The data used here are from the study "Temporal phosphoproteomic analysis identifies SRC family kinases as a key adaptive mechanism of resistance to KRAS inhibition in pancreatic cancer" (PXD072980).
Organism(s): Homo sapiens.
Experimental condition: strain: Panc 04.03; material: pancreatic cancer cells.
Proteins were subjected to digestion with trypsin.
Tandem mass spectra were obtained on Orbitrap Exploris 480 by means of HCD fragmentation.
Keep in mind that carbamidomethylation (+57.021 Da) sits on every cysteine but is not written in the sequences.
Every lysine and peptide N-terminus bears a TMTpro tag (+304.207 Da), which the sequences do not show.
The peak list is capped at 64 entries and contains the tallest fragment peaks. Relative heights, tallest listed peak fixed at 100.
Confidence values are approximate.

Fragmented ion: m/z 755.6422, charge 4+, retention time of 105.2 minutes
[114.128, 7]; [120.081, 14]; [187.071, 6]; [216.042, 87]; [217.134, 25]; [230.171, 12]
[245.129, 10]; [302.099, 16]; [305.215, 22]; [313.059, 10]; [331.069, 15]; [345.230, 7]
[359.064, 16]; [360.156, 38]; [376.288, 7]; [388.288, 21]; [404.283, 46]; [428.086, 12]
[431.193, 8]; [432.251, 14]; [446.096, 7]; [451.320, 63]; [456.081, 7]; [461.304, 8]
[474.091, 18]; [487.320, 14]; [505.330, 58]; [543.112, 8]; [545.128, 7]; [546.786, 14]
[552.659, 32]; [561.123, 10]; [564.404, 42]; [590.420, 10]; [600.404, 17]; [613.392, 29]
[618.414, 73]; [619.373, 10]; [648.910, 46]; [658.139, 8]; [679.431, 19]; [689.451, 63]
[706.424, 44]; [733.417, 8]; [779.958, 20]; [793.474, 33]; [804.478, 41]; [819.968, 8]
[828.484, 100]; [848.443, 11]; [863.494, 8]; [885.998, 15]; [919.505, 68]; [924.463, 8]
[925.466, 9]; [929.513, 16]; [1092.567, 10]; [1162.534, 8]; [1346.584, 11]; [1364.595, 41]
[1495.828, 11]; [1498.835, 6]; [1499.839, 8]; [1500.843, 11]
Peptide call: VTIADDY[+79.9663]SDPFDAKNDLK [confident, 99%]
Formula: C113[13C]21H211N24[15N]6O45P
Calculated monoisotopic mass: 3018.5409 Da
Backbone bonds with an ion: 17 of 17
From protein: SH2 domain-containing adapter protein B (SHB, Q15464)
Residues: 240-257
Species: Homo sapiens
Order taken from the database: none
Peak assignments: 120.081 immonium F; 187.071 internal AD; 216.042 immonium Y(ph); 217.134 internal PF-CO; 245.129 internal PF; 302.099 internal ADD; 305.215 whole tag; 313.059 internal Y[+79.9663]S-H2O; 331.069 internal Y[+79.9663]S; 359.064 internal DY[+79.9663]; 360.156 internal DPF; 376.288 a1; 404.283 b1; 428.086 internal DY[+79.9663]S-H2O; 431.193 internal PFDA; 446.096 internal DY[+79.9663]S; 451.320 y1; 474.091 internal DDY[+79.9663]; 487.320 b2-H2O; 505.330 b2; 545.128 internal ADDY[+79.9663]; 552.659 y9+++; 561.123 internal DDY[+79.9663]S; 564.404 y2; 590.420 a3; 600.404 b3-H2O; 613.392 y5++; 618.414 b3; 619.373 internal DAK; 648.910 y6++; 679.431 y3; 689.451 b4; 706.424 y7++; 733.417 internal DAKN; 779.958 y8++; 793.474 y4; 804.478 b5; 819.968 y9-NH3++; 828.484 y9++; 863.494 internal PFDAK; 885.998 y10++; 919.505 b6; 929.513 y11++; 1162.534 b7; 1346.584 b9-H2O; 1364.595 b9